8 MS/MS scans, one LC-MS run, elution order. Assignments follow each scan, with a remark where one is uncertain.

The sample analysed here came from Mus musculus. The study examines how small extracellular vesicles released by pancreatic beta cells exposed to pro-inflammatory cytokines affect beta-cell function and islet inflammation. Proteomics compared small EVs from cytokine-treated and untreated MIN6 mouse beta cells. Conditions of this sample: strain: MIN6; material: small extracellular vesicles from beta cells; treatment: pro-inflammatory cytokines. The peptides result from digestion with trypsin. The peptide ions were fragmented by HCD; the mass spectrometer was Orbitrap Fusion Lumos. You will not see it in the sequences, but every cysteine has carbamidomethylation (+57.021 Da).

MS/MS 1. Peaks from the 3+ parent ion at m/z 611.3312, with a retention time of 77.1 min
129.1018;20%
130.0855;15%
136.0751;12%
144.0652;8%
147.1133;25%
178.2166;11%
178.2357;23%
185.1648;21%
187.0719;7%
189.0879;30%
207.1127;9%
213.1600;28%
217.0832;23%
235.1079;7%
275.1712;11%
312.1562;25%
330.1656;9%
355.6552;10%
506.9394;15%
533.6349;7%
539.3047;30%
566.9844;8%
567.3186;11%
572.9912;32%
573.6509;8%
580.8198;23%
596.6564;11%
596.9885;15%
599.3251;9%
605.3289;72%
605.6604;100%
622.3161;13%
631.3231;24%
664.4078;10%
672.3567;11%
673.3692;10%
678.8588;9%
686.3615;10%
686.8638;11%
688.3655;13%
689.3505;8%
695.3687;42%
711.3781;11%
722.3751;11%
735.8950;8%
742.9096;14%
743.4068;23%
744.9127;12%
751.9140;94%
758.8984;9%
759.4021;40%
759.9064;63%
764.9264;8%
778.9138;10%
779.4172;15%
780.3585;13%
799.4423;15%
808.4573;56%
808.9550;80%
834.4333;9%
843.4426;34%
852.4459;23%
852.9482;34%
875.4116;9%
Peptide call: DTIIKPLLVEPEGLEK with a calcium ion in place of two protons (+37.947 Da) (unlocalised), probability 0.90
Protein's organism: Bos taurus
Assignments: 129.1018 y1-H2O | 130.0855 y1-NH3 | 147.1133 y1 | 185.1648 int LV-CO | 187.0719 int EG | 189.0879 a2 | 213.1600 int LV | 217.0832 b2 | 312.1562 b3-H2O | 330.1656 b3 | 539.3047 y14^3 | 572.9912 y15^3 | 580.8198 b10^2 | 605.3289 precursor-H2O^3 | 605.6604 precursor-NH3^3 | 622.3161 y11-H2O^2 | 631.3231 y11^2 | 672.3567 y6 | 686.3615 y12-H2O^2 | 686.8638 y12-NH3^2 | 695.3687 y12^2 | 722.3751 b13^2 | 742.9096 y13-H2O^2 | 743.4068 y13-NH3^2 | 751.9140 y13^2 | 778.9138 b14^2 | 779.4172 b14^2+i | 799.4423 y14-H2O^2 | 808.4573 y14^2 | 808.9550 y14^2+i | 834.4333 b15-H2O^2 | 843.4426 b15^2

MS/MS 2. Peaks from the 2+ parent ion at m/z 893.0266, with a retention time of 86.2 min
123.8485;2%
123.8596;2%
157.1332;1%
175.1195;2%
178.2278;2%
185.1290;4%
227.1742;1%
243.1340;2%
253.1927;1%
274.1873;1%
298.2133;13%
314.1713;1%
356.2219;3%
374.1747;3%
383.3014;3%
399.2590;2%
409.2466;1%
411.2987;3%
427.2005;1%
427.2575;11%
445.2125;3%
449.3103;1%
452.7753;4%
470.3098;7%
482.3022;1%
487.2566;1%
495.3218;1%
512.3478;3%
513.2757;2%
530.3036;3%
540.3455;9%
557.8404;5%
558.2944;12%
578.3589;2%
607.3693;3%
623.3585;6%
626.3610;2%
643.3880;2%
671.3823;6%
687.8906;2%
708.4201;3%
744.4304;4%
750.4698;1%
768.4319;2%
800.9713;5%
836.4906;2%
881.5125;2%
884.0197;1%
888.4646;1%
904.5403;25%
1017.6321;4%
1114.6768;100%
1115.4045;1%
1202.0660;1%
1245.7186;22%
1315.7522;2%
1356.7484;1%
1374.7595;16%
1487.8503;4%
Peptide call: IALLEMPLPVTHPVVR, probability 0.99
Modifications: none
Molecular formula: C83H141N21O20S
Monoisotopic mass: 1784.0382 Da
Intensity explained: 87%
Bonds covered: 13 of 15
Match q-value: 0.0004
Protein's organism: Bos taurus
Assignments: 157.1332 a2 | 175.1195 y1 | 185.1290 b2 | 227.1742 int LL | 243.1340 int LE | 274.1873 y2 | 298.2133 b3 | 356.2219 int LLE | 374.1747 int LEM | 383.3014 a4 | 411.2987 b4 | 427.2575 int ALLE | 452.7753 y8^2 | 470.3098 y4 | 487.2566 int LLEM | 512.3478 a5 | 540.3455 b5 | 557.8404 y10^2 | 607.3693 y5 | 623.3585 y11^2 | 643.3880 a6 | 671.3823 b6 | 687.8906 y12^2 | 708.4201 y6 | 744.4304 y13^2 | 768.4319 b7 | 800.9713 y14^2 | 836.4906 y15^2 | 881.5125 b8 | 884.0197 precursor-H2O^2 | 904.5403 y8 | 1017.6321 y9 | 1114.6768 y10 | 1245.7186 y11 | 1315.7522 b12 | 1356.7484 y12-H2O | 1374.7595 y12 | 1487.8503 y13

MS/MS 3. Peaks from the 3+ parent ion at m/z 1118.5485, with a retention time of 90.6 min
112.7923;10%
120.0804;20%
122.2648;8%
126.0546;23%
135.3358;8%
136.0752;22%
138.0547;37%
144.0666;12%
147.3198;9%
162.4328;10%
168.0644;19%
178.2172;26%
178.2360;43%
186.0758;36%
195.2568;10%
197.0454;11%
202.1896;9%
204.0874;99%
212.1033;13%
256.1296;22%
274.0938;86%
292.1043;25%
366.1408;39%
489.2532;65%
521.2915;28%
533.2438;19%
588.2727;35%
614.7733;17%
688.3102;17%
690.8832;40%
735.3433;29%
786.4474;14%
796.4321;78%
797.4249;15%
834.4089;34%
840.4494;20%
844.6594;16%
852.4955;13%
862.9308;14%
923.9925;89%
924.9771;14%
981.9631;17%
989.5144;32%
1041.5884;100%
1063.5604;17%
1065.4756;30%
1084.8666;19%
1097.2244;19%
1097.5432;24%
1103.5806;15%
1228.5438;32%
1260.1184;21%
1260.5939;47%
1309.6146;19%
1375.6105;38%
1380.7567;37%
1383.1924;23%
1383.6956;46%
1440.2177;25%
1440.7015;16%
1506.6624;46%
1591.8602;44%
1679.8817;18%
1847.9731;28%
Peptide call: TPM(+15.99)EIFVCAYFMPASPNPELPDVKLPMNK at M+1, probability 0.85
Modifications: oxidation on M3
Molecular formula: C152H234N34O43S4
Monoisotopic mass: 3351.6052 Da
Intensity explained: 50%
Bonds covered: 11 of 28
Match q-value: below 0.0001
Protein's organism: Bos taurus
Assignments: 120.0804 immonium F | 136.0752 immonium Y | 212.1033 int PN | 256.1296 int PAS | 489.2532 y4 | 521.2915 y9^2 | 588.2727 b5 | 690.8832 y12^2 | 735.3433 b6 | 796.4321 y14^2 | 834.4089 b7 | 923.9925 y17^2 | 989.5144 y18^2 | 1041.5884 y9 | 1065.4756 b9 | 1228.5438 b10 | 1260.1184 y22^2 | 1375.6105 b11 | 1380.7567 y12 | 1383.1924 y24^2 | 1383.6956 y24^2+i | 1506.6624 b12 | 1591.8602 y14

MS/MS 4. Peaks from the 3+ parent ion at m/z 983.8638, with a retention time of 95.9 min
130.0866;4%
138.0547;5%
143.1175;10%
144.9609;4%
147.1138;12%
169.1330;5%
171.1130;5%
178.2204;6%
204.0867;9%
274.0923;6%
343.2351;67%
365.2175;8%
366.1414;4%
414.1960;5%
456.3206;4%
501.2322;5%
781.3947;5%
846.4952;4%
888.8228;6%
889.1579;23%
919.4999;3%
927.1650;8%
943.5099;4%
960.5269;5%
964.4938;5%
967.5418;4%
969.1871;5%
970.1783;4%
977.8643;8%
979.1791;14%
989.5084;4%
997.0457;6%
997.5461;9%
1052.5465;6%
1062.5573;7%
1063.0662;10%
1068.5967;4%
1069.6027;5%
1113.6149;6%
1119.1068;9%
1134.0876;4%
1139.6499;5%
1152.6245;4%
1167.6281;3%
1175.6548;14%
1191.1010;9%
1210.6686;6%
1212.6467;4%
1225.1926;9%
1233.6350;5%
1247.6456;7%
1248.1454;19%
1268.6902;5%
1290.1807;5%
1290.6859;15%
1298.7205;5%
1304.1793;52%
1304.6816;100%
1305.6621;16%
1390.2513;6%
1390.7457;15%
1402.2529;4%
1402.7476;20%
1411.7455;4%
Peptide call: unidentified

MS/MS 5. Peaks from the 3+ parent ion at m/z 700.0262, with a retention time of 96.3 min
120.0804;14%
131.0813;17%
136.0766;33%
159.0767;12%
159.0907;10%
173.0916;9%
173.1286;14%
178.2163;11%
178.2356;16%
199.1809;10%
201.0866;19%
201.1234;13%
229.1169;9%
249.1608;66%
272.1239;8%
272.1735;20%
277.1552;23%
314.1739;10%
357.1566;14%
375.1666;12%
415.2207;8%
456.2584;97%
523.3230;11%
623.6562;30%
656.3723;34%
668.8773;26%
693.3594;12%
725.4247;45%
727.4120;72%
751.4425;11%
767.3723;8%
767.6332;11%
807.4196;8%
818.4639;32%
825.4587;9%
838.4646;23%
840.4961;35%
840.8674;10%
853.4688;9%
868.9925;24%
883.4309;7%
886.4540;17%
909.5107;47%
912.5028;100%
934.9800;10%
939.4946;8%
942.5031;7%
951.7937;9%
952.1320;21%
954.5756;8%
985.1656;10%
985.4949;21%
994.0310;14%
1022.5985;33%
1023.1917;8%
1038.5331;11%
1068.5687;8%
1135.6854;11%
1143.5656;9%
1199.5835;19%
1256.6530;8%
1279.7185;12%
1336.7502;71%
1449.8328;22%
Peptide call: LDPSASLDFLWACIHVPR at M+1, probability 0.55
Assignments: 120.0804 immonium F | 159.0907 immonium W | 201.1234 a2 | 229.1169 b2 | 272.1735 y2 | 623.6562 y16^3 | 807.4196 y13^2 | 886.4540 y15^2 | 934.9800 y16^2 | 1038.5331 y8

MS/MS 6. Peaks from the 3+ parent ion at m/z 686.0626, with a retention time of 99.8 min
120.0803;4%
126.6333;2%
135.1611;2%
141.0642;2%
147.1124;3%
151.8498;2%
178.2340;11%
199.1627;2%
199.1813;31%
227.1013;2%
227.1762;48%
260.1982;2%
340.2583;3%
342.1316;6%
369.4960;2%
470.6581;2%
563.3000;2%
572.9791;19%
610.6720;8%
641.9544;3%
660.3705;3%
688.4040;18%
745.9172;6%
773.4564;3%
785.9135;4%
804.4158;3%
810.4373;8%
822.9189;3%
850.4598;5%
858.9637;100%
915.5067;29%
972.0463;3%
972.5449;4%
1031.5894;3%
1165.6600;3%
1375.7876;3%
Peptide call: none found

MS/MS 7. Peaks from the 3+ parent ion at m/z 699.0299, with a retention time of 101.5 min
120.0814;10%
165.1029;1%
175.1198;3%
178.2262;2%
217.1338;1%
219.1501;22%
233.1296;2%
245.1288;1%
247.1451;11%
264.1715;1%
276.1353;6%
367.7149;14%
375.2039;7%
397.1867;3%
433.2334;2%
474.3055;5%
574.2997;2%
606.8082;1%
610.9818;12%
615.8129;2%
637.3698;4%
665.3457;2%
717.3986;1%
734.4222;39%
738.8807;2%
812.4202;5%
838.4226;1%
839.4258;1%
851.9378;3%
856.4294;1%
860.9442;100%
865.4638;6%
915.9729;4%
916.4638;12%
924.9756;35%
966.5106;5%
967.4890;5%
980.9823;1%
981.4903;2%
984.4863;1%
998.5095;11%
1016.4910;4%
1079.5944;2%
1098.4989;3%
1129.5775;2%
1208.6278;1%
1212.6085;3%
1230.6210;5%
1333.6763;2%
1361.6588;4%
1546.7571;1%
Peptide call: VFQPFFVELTMPYSVIR, carrying a sodium ion in place of a proton (+21.982 Da) at an undetermined site, probability 0.90
Protein's organism: Bos taurus
Assignments: 120.0814 immonium F | 175.1198 y1 | 217.1338 int PF-CO | 219.1501 a2 | 245.1288 int PF | 247.1451 b2 | 276.1353 int FQ | 367.7149 y6^2 | 375.2039 b3 | 433.2334 y7^2 | 474.3055 y4 | 574.2997 y14^3 | 606.8082 y10-H2O^2 | 615.8129 y10^2 | 637.3698 y5 | 665.3457 y11^2 | 717.3986 y6-NH3 | 734.4222 y6 | 738.8807 y12^2 | 812.4202 y13^2 | 851.9378 y14-H2O^2 | 860.9442 y14^2 | 865.4638 b7 | 915.9729 y15-H2O^2 | 916.4638 y15-NH3^2 | 924.9756 y15^2 | 966.5106 y8 | 998.5095 y16^2 | 1016.4910 b8 | 1079.5944 y9 | 1129.5775 b9 | 1212.6085 b10-H2O | 1230.6210 b10 | 1333.6763 a11 | 1361.6588 b11

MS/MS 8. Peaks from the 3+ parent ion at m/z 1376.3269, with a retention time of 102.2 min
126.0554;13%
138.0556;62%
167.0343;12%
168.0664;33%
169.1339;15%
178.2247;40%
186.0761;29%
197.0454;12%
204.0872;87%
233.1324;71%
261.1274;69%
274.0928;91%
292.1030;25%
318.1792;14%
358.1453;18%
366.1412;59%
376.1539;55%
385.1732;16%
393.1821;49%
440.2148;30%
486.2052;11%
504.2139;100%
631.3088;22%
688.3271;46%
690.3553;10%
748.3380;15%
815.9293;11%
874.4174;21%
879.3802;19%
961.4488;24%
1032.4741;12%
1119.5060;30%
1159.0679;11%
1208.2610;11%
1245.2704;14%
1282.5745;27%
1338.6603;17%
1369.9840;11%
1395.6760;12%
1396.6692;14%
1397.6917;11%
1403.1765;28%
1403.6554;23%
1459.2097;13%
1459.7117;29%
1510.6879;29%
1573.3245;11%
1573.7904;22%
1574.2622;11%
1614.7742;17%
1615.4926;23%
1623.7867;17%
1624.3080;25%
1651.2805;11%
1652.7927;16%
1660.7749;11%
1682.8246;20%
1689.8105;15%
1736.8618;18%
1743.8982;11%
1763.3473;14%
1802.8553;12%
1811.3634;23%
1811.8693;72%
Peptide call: M(+15.99)LDQPFMTDIIEASSISHMPQ(+0.98)LIDIYSASWGPTDNGK at M+1, probability 0.85
Modifications: oxidation on M1 and deamidation on Q21
Molecular formula: C181H277N43O61S3
Monoisotopic mass: 4124.9057 Da
Intensity explained: 54%
Bonds covered: 22 of 36
Protein's organism: Mus musculus
Assignments: 233.1324 a2 | 261.1274 b2 | 318.1792 y3 | 358.1453 b3-H2O | 376.1539 b3 | 440.2148 b4-CH4SO | 486.2052 b4-H2O | 504.2139 b4 | 631.3088 y6 | 688.3271 y7 | 748.3380 b6 | 874.4174 y8 | 879.3802 b7 | 961.4488 y9 | 1032.4741 y10 | 1119.5060 y11 | 1282.5745 y12 | 1338.6603 y25^2 | 1369.9840 precursor-H2O^3 | 1395.6760 y13 | 1396.6692 y13+i | 1403.1765 y26^2 | 1459.7117 y27^2 | 1510.6879 y14 | 1573.7904 y29^2 | 1574.2622 b28-H2O^2 | 1623.7867 y15 | 1624.3080 y30^2 | 1689.8105 y31^2 | 1736.8618 y16 | 1763.3473 y32^2 | 1802.8553 y33-H2O^2 | 1811.8693 y33^2